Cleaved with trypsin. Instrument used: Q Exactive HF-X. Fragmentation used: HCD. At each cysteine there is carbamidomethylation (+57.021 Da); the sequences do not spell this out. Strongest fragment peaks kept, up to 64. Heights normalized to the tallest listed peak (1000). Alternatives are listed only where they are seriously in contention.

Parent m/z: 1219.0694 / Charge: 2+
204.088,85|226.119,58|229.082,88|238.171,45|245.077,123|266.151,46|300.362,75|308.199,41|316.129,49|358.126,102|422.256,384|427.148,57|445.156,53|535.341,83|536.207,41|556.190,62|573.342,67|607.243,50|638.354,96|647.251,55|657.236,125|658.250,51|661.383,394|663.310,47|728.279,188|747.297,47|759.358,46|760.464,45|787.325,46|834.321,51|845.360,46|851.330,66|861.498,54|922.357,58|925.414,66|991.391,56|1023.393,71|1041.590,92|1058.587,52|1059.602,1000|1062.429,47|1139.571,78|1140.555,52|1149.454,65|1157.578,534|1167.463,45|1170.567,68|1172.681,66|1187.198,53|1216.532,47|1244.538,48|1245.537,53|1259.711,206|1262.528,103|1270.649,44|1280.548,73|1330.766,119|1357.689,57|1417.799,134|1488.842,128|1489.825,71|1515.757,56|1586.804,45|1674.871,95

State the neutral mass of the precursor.
The neutral mass is 2436.124 Da, from (m/z − 1.00728) × 2.

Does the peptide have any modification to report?
Affirmative: oxidation on M5, phosphorylation on S18 and a SILAC label on K23.

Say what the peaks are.
238.171 y2 | 422.256 y4 | 535.341 y5 | 759.358 y7 | 1157.578 y11 | 1270.649 y12 | 1357.689 y13 | 1515.757 y15 | 1586.804 y16 | 316.129 b2 | 851.330 b7 | 922.357 b8 | 1167.463 b11 | 1280.548 b12 | 661.383 y7-98 | 760.464 y8-98 | 861.498 y9-98 | 1059.602 y11-98 | 1139.571 y11-18 | 1140.555 y11-17 | 1172.681 y12-98 | 1259.711 y13-98 | 1330.766 y14-98 | 1417.799 y15-98 | 1488.842 y16-98 | 1674.871 y18-98 | 647.251 b5-18 | 787.325 b7-64 | 991.391 b9-18 | 1062.429 b10-18 | 1149.454 b11-18 | 1262.528 b12-18

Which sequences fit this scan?
1. WETTM[+15.9949]GEASASIPTTVGS[+79.9663]LPSSK[+4.0251], 99%

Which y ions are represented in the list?
y2, y4, y5, y7, y11, y12, y13, y15 and y16.

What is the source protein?
Hamartin (TSC1, Q92574), residues 1063 to 1085.

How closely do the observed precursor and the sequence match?
The error is +7.1 ppm, given a calculated m/z of 1219.0607.